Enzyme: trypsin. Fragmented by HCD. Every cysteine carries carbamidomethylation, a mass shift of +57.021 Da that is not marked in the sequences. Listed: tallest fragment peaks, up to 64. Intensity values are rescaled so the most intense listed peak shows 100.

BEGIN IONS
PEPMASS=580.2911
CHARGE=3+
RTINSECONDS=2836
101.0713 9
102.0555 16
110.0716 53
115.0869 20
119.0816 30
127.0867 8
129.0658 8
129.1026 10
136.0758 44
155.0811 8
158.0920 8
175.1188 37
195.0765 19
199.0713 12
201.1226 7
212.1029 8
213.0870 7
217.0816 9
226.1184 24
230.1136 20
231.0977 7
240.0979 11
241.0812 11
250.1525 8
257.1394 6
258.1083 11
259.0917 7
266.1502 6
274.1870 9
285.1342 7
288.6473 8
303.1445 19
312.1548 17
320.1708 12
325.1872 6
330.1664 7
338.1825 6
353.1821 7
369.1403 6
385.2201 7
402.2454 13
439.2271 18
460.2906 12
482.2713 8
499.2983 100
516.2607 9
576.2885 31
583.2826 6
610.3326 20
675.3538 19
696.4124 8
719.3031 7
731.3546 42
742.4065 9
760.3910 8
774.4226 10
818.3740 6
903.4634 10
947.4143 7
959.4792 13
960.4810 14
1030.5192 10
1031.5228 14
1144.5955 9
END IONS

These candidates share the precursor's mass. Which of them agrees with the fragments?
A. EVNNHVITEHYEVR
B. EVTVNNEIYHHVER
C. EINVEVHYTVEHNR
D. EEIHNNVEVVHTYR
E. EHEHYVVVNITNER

Candidate D.

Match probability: 90%
Ion assignments:
m/z 110.0716: immonium H
m/z 136.0758: immonium Y
m/z 175.1188: y1
m/z 576.2885: y4
m/z 675.3538: y5
m/z 439.2271: y3
m/z 102.0555: a1
m/z 320.1708: y2-18
m/z 241.0812: b2-18
m/z 903.4634: y7
m/z 774.4226: y6
m/z 158.0920: y1-17
m/z 288.6473: y4^2
m/z 947.4143: b8-18
m/z 231.0977: a2
m/z 259.0917: b2
m/z 719.3031: b6-18
m/z 338.1825: y2
m/z 818.3740: b7-18